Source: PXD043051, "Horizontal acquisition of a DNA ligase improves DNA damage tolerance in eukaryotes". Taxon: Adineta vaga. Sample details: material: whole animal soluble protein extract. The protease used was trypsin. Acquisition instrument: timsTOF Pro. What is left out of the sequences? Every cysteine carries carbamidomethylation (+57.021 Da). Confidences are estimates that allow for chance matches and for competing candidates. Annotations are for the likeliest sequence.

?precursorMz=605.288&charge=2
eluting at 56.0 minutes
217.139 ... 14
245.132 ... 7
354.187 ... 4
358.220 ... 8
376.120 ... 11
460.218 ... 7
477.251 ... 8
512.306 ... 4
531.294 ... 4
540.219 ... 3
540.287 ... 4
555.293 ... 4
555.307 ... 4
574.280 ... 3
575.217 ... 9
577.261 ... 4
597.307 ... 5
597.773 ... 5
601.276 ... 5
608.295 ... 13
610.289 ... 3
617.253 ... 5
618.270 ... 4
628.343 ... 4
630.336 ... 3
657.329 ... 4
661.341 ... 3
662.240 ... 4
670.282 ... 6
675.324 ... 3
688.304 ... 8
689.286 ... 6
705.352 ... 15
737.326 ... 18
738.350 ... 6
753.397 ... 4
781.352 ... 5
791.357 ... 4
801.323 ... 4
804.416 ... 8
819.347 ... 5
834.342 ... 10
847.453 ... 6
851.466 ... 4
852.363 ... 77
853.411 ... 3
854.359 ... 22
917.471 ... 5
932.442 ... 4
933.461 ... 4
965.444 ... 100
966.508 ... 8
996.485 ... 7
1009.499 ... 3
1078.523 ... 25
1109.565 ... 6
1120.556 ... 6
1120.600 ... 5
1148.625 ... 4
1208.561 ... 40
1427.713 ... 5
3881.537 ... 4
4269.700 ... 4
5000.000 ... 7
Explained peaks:
| m/z | ion |
|---|---|
| 477.251 | y4 |
| 608.295 | y5 |
| 737.326 | y6 |
| 852.363 | y7 |
| 965.444 | y8 |
| 1078.523 | y9 |
| 245.132 | b2 |
| 358.220 | b3 |
| 460.218 | y4-NH3 |
| 834.342 | y7-H2O |
| 217.139 | a2 |
| 376.120 | int DEM |
Interpretation: MLIDEMQAMK (0.99)
Theoretical neutral mass: 1208.5603 Da
Intensity explained: 49%
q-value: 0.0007
Residues the ladder does not order: Q7-K10